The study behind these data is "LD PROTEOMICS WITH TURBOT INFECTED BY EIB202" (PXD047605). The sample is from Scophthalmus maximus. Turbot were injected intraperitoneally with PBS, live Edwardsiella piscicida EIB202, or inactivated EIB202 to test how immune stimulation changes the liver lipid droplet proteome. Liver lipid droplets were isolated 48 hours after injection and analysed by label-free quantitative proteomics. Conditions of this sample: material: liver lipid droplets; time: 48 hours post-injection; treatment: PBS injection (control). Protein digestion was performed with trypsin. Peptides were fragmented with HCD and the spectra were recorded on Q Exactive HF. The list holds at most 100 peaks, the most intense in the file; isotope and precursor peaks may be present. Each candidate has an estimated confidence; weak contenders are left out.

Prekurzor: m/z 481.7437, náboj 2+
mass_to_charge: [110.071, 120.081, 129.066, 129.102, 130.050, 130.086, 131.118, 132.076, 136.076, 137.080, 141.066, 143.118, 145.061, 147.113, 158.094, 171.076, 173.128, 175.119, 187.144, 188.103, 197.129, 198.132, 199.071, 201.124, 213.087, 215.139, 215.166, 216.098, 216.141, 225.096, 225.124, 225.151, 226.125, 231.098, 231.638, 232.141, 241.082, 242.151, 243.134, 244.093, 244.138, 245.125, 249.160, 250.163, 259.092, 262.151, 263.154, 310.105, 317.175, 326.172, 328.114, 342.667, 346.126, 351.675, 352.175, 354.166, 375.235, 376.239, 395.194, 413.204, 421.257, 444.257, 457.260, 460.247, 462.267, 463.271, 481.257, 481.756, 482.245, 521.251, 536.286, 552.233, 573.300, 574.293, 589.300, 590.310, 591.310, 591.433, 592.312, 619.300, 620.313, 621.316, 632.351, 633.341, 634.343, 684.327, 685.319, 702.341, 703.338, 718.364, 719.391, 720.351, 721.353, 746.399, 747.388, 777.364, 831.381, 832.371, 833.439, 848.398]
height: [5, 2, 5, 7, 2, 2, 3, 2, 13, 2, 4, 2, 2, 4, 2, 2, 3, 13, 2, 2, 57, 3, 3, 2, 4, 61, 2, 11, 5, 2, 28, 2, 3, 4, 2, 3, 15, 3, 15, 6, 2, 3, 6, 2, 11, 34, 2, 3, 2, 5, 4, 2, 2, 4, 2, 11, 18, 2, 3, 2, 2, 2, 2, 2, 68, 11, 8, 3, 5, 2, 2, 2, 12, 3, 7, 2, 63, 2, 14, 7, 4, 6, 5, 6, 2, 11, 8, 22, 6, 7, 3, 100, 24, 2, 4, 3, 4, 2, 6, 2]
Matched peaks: y1 +R = 175.119 | y2 +S = 262.151 | y3 +L = 375.235 | y4 +S = 462.267 | y4 2+ = 231.638 | y5 +E = 591.310 | y6 +E = 720.351 | y7 +L = 833.439 | b2 +EL = 243.134 | y1-NH3 = 158.094 | y2-NH3 = 245.125 | y4-H2O = 444.257 | y5-H2O = 573.300 | y6-H2O = 702.341 | y6-H2O 2+ = 351.675 | b2-H2O = 225.124 | b3-H2O = 354.166 | a2 = 215.139 | int SL-CO = 173.128 | int SL = 201.124 | int EE-CO = 231.098 | int EE-H2O = 241.082 | int EE = 259.092 | int EES-H2O = 328.114 | int EES = 346.126 | a2 isotope = 216.141 | b2-H2O isotope = 226.125 | b2 isotope = 244.138 | y2 isotope = 263.154 | y6-H2O 2+ isotope = 352.175 | y3 isotope = 376.239 | y4 isotope = 463.271 | y5 isotope = 592.312 | y6-H2O isotope = 703.338 | y6 isotope = 721.353
Proposed peptide: ELEESLSR
Match confidence: 99%
Share of listed intensity explained: 66%
Bond coverage: 7 of 7
Order not fixed by the main ion series: none